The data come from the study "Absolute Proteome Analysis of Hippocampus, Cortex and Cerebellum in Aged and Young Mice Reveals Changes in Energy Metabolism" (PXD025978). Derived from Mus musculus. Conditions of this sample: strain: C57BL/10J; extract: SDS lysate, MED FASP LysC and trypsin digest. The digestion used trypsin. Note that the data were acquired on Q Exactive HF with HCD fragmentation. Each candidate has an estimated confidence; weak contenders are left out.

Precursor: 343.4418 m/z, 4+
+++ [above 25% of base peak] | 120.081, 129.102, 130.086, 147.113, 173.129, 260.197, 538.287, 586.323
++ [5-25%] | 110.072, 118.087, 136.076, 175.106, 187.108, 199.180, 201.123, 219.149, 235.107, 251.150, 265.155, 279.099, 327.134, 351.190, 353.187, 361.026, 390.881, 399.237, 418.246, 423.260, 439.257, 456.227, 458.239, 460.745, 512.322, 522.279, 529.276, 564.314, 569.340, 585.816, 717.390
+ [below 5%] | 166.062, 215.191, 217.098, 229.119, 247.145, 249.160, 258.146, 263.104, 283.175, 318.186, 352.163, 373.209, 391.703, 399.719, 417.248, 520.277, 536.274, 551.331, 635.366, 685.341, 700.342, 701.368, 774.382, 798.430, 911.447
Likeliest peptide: SLLHLRDYPEK - confident, 99%
PTMs: none
Molecular formula: C62H99N17O18
Intensity explained: 41%
Bond coverage: 6 of 10
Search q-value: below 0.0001
Protein: 1-acyl-sn-glycerol-3-phosphate acyltransferase delta (Agpat4, Q8K4X7)
Stretches of unproven order: S1-L2, L5-D7, P9-E10
Interpreted peaks:
* 147.113 = y1
* 373.209 = y3
* 187.108 = y3++
* 536.274 = y4
* 460.745 = y7++
* 529.276 = y8++
* 353.187 = y8+++
* 585.816 = y9++
* 390.881 = y9+++
* 201.123 = b2
* 418.246 = b7++
* 129.102 = y1-H2O
* 130.086 = y1-NH3
* 258.146 = y2-H2O
* 520.277 = y8-H2O++
* 173.129 = a2
* 522.279 = int HLRD
* 110.072 = immonium H
* 136.076 = immonium Y